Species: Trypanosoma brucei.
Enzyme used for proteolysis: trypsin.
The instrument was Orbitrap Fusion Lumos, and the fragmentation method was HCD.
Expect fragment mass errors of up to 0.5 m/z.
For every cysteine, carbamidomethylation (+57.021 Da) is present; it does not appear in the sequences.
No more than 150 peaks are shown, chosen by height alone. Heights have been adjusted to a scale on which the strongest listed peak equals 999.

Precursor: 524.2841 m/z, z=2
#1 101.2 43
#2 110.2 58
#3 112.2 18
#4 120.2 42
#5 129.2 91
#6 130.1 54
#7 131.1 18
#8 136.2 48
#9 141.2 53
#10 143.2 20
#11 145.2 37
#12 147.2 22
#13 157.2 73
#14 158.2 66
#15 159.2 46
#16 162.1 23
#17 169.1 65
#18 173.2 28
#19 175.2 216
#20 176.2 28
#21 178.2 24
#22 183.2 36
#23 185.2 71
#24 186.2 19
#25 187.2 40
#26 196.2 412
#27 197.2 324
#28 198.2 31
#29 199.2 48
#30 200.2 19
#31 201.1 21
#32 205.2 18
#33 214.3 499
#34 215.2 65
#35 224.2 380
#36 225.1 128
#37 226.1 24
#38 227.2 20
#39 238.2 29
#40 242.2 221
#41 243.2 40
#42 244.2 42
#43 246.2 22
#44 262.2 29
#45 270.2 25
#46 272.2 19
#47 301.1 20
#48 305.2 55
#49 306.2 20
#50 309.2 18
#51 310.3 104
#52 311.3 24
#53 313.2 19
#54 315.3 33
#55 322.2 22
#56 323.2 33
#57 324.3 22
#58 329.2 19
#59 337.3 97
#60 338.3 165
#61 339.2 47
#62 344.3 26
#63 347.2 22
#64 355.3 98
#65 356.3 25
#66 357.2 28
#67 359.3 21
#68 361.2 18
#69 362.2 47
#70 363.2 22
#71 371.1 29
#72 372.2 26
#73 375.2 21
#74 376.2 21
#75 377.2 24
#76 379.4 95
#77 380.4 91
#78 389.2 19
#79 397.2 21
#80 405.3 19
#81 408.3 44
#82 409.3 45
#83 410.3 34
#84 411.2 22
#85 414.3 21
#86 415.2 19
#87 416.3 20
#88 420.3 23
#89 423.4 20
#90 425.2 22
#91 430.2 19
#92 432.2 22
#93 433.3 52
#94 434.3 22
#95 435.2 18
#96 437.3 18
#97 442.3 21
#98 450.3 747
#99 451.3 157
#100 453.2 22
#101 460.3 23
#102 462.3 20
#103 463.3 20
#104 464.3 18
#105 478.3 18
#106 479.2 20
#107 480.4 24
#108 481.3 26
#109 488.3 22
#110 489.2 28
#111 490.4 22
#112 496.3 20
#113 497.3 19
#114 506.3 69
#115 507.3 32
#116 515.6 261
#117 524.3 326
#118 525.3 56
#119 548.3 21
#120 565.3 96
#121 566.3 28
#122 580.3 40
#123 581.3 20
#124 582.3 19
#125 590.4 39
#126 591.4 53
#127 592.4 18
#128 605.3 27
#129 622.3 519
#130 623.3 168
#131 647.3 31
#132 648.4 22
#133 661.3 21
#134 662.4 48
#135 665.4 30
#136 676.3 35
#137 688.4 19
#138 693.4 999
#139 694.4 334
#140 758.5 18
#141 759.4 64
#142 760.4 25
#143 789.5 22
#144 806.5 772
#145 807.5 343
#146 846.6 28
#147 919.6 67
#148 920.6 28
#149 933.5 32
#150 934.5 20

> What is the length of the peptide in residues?
10 residues long.

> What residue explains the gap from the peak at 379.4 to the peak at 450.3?
A difference of 70.9 is observed; it matches alanine (A), residue mass 71.0.

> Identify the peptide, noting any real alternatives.
QLIAGDAGFR (very high, 99%)

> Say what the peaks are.
175.2 [y1+], 322.2 [y2+], 379.4 [y3+], 450.3 [y4+], 565.3 [y5+], 622.3 [y6+], 693.4 [y7+], 806.5 [y8+], 919.6 [y9+], 242.2 [b2+], 355.3 [b3+], 157.2 [y1-H2O+], 305.2 [y2-NH3+], 362.2 [y3-NH3+], 433.3 [y4-NH3+], 548.3 [y5-NH3+], 605.3 [y6-NH3+], 676.3 [y7-NH3+], 789.5 [y8-NH3+], 224.2 [b2-H2O+], 337.3 [b3-H2O+], 338.3 [b3-NH3+], 408.3 [b4-H2O+], 409.3 [b4-NH3+], 580.3 [b6-H2O+], 101.2 [a1+], 214.3 [a2+], 515.6 [p-H2O++], 120.2 [F immonium], 356.3 [b3+ isotope], 451.3 [y4+ isotope], 566.3 [y5+ isotope], 623.3 [y6+ isotope], 694.4 [y7+ isotope], 807.5 [y8+ isotope], 920.6 [y9+ isotope]

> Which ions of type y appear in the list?
y1, y2, y3, y4, y5, y6, y7, y8 and y9.